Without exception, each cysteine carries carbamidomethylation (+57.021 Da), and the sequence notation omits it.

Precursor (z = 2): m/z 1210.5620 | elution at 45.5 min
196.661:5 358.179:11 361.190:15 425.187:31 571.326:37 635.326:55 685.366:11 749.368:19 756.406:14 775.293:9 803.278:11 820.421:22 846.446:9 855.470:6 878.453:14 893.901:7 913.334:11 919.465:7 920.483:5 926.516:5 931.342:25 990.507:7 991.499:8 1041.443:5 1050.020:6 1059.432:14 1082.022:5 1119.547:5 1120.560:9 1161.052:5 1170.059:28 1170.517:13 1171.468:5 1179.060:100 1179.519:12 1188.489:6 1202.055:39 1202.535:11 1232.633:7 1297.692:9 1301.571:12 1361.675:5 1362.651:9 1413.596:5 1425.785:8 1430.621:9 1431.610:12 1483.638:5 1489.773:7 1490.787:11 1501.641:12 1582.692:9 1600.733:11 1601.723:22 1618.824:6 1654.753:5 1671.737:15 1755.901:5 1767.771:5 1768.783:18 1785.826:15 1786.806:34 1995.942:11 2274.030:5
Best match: EEYEDHQKELEAVANPIMM(ox)K
Estimated confidence: weak, 50%
Not ruled out: EEYEDHQKELEAVANPIM(ox)MK, weak, 45%
These differ only in where the modification sits.
From protein: Heat shock protein 70 (SMACR_08900, A0A8S8ZGZ7); Residues: 589-608; Taxon: Sordaria macrospora; Neutral mass: 2419.109 Da
Fragment annotation for the first candidate:
y3-64	361.190
y3	425.187
y5-64	571.326
y5	635.326
y6-64	685.366
y6	749.368
y7-64	756.406
a6	775.293
b6	803.278
y7	820.421
y8-64	855.470
b7-18	913.334
y8	919.465
y9-64	926.516
b7	931.342
y9	990.507
b8-18	1041.443
b8	1059.432
y10	1119.547
b9-17	1171.468
b9	1188.489
precursor-17^2+	1202.055
y11	1232.633
b10	1301.571
y12	1361.675
b11-17	1413.596
b11	1430.621
b12-18	1483.638
y13	1489.773
y13 13C	1490.787
b12	1501.641
b13-18	1582.692
b13	1600.733
b14-17	1654.753
b14	1671.737
b15-18	1767.771
b15-17	1768.783
b15	1785.826
b17	1995.942
b19	2274.030

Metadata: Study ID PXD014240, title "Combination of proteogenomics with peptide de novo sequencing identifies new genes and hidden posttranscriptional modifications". Source organism: Sordaria macrospora. Mycelium ground in liquid nitrogen, buffer extraction, ethanol precipitation, trypsin or GluC digestion; fractionated peptides on Ultimate 3000 nanoLC with Q Exactive HF, or unfractionated on Orbitrap Fusion Lumos for label-free quantification and PRM; PEAKS searches. Proteins were subjected to digestion with trypsin.